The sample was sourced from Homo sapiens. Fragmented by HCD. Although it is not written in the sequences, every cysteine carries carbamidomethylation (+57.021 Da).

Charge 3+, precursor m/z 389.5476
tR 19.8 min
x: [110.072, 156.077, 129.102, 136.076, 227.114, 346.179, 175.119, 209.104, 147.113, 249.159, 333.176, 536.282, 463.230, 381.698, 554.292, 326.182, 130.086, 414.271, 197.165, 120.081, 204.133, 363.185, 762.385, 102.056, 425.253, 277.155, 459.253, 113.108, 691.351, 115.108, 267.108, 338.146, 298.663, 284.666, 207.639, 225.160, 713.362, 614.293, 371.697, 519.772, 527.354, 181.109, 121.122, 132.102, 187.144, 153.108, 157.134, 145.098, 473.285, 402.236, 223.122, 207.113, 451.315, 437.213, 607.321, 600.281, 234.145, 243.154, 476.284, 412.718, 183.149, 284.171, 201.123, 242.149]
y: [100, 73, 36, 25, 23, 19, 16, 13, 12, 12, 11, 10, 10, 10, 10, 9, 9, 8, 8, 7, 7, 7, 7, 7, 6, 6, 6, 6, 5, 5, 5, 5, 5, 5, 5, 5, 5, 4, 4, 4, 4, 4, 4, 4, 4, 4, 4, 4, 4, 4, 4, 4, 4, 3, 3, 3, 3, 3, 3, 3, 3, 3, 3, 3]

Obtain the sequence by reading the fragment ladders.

Precursor m/z 389.5476, charge 3+, neutral mass 1165.621 Da.

y series, C-terminal residue first, counted from water plus a proton (19.018):
y1 156.077: +137.059 = H
y2 227.114: +71.037 = A
y3 326.182: +99.068 = V
y4 425.253: +99.071 = V
y5 554.292: +129.039 = E
y6 691.351: +137.059 = H
y7 762.385: +71.034 = A
From the end of the y ladder to the whole peptide (MH+): 404.24 = an unread stretch

What the steps support is <gap 404.24>AHEVVAH; they leave the rest open.

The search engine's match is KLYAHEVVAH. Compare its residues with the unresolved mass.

404.24 = KLY (calculated 404.242)
Total: 1165.624 Da calculated, 1165.621 Da from the precursor.

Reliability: very strong
Marked peaks:
- 102.06: immonium E
- 110.07: immonium H
- 136.08: immonium Y
- 156.08: y1
- 209.10: y2-H2O
- 225.16: b2-NH3
- 227.11: y2
- 249.16: internal-LY-CO
- 267.11: internal-HE
- 277.16: internal-LY
- 298.66: b5-NH3²⁺
- 326.18: y3
- 338.15: internal-AHE
- 346.18: y6²⁺
- 363.19: b6-NH3²⁺
- 371.70: b6²⁺
- 381.70: y7²⁺
- 412.72: b7-NH3²⁺
- 425.25: y4
- 437.21: internal-AHEV
- 463.23: y8²⁺
- 476.28: b4
- 519.77: y9²⁺
- 536.28: y5-H2O
- 554.29: y5
- 691.35: y6
- 762.39: y7